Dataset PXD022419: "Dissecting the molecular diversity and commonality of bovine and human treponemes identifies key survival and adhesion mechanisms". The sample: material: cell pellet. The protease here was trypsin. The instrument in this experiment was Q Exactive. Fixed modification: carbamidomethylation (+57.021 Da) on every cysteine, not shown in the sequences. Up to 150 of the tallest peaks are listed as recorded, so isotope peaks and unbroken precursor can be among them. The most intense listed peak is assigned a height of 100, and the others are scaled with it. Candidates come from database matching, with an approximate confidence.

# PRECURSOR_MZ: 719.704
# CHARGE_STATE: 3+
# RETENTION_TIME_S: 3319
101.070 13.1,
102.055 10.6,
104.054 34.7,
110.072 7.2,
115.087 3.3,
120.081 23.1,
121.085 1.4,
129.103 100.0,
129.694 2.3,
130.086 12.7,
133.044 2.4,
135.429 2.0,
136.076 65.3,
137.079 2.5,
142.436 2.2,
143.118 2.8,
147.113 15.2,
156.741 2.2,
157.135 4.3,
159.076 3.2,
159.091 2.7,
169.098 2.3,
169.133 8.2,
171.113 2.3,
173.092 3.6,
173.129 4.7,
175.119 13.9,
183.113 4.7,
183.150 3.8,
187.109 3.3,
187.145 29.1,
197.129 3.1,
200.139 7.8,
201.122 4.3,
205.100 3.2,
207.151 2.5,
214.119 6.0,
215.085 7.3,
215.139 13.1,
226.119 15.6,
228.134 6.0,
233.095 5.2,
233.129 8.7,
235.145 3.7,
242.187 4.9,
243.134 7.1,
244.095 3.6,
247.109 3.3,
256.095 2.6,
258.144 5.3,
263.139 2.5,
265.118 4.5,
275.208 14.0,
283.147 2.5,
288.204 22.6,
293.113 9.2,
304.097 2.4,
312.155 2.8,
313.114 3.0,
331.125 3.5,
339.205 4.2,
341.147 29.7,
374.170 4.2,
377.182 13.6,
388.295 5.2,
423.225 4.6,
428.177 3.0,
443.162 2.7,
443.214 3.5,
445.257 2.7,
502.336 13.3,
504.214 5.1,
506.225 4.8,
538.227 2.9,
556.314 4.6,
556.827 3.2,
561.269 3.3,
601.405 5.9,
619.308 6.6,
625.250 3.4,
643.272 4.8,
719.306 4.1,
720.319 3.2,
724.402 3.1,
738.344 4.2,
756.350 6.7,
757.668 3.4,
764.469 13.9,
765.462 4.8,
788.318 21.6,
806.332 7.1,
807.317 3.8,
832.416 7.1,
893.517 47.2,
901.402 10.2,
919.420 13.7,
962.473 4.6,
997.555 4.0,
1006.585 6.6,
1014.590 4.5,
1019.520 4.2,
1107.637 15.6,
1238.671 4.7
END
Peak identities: {"101.070": "imm. Q", "102.055": "imm. E", "104.054": "imm. M", "129.103": "y1-H2O", "130.086": "y1-NH3", "136.076": "imm. Y", "137.079": "imm. Y M+1", "147.113": "y1", "233.129": "a2", "258.144": "int GSL", "275.208": "y2", "313.114": "int QDS-H2O", "331.125": "int QDS", "341.147": "int PQD", "377.182": "int YVN", "388.295": "y3", "428.177": "int PQDS", "502.336": "y4", "504.214": "b4", "506.225": "int EYVN", "601.405": "y5", "764.469": "y6", "788.318": "b8-H2O", "806.332": "b8", "893.517": "y7", "901.402": "b9-H2O", "919.420": "b9", "1006.585": "y8", "1107.637": "y9", "1238.671": "y10"}
Sequence: YPQDSAGSLMTIEYVNLKK
Estimated confidence: very strong, 99%
Modified residues: none
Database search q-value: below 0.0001
Residues the ladder does not order: Y1-D4, S5-S8